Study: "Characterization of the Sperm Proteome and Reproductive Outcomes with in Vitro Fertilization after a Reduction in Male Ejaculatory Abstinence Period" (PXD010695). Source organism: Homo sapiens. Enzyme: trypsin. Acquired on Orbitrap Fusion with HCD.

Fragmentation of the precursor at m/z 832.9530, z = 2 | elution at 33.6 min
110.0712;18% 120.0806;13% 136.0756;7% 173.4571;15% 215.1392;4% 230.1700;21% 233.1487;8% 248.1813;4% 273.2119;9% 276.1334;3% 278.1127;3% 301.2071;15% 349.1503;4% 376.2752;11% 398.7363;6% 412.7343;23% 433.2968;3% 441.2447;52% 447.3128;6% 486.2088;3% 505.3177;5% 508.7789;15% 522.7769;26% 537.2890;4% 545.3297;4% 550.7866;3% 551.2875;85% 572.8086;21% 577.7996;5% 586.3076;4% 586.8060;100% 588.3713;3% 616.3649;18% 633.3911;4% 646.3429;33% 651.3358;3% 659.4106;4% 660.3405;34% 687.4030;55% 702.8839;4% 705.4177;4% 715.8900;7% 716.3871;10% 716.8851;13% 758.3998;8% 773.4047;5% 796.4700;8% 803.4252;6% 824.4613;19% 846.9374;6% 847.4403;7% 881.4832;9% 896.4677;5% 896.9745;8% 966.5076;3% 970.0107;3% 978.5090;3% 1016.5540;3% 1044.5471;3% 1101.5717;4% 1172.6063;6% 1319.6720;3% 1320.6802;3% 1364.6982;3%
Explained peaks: 233.1487 y2; 978.5090 y9; 1364.6982 y13; 301.2071 b1; 545.3297 b3; 616.3649 b4; 687.4030 b5; 824.4613 b6; 881.4832 b7; 441.2447 b7++; 1044.5471 b8; 522.7769 b8++; 1101.5717 b9; 551.2875 b9++; 1172.6063 b10; 586.8060 b10++; 1319.6720 b11; 660.3405 b11++; 716.8851 b12++; 215.1392 y2-H2O; 577.7996 b10-H2O++; 651.3358 b11-H2O++; 758.3998 b13-H2O++; 273.2119 a1; 588.3713 a4; 659.4106 a5; 796.4700 a6; 1016.5540 a8; 276.1334 int(GAF); 278.1127 int(GYG); 349.1503 int(GYGA); 110.0712 H immonium; 120.0806 F immonium; 136.0756 Y immonium; 230.1700 tag ion; 1320.6802 b11 iso1
Interpretation: (tmt)-APFAAHGYGAFLTL
Confidence in the match: 0.99
Mods: a TMT 6/10/11-plex tag on the N-terminus; Molecular formula: C78[13C]4H118N17[15N]O19; Theoretical neutral mass: 1663.8925 Da; Backbone bonds with an ion: 11 of 13; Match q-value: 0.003; Protein's organism: Homo sapiens; Specificity: one end was not made by the enzyme; Residues the ladder does not order: P2-F3, T13-L14